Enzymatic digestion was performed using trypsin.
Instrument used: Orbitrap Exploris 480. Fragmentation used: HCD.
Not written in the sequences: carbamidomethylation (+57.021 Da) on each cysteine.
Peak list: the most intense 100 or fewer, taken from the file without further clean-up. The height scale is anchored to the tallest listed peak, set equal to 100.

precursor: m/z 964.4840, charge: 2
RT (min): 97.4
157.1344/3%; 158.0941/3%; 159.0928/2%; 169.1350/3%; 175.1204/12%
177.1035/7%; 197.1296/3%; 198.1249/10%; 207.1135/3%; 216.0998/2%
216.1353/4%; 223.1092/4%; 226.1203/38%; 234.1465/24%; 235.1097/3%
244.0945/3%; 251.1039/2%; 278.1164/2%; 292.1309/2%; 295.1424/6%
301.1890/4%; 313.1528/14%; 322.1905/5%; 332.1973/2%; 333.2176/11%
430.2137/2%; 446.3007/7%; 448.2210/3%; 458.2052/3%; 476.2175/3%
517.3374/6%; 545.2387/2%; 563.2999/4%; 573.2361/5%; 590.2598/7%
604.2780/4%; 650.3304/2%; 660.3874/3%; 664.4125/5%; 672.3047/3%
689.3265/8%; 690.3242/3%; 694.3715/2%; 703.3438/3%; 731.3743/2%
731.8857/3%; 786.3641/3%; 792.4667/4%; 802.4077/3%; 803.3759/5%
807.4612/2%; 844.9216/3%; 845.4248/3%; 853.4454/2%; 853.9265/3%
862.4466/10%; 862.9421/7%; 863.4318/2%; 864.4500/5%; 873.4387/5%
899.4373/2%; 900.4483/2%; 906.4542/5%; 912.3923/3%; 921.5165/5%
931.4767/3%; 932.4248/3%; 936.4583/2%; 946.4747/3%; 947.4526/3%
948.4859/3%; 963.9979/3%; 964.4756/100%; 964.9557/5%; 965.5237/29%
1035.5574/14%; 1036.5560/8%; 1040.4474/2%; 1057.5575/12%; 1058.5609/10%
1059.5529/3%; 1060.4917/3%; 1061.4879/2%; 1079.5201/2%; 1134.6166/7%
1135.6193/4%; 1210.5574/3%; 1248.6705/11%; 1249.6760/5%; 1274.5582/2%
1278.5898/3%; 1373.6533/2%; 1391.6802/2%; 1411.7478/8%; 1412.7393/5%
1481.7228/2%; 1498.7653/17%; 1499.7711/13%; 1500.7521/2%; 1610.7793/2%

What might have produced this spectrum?
GFPQSYNVNEQFALVSK (prob. 99%)

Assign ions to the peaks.
| m/z | ion |
|---|---|
| 234.1465 | y2 |
| 1498.7653 | y13 |
| 1035.5574 | y9 |
| 313.1528 | int. PQS |
| 1499.7711 | y13 isotope |
| 333.2176 | y3 |
| 1248.6705 | y11 |
| 862.4466 | y15++ |
| 1411.7478 | y12 |
| 1036.5560 | y9 isotope |
| 862.9421 | y15++ isotope |
| 177.1035 | a2 |
| 446.3007 | y4 |
| 590.2598 | int. PQSYN |
| 1134.6166 | y10 |
| 517.3374 | y5 |
| 295.1424 | int. PQS-H2O |
| 921.5165 | y8 |
| 1249.6760 | y11 isotope |
| 1412.7393 | y12 isotope |
| 664.4125 | y6 |
| 1135.6193 | y10 isotope |
| 216.1353 | y2-H2O |
| 792.4667 | y7 |
| 853.9265 | y15-NH3++ |
| 476.2175 | int. PQSY |
| 430.2137 | b4 |
| 1481.7228 | y13-NH3 |
| 332.1973 | int. FAL |
| 853.4454 | y15-H2O++ |

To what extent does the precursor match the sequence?
Calculated m/z 964.4811 implies an error of +3.0 ppm.

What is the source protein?
Uncharacterized protein (101737755, A0A8R2R4A9), residues 76 to 92; it is shared, with other genes numbering 1.

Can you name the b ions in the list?
b4.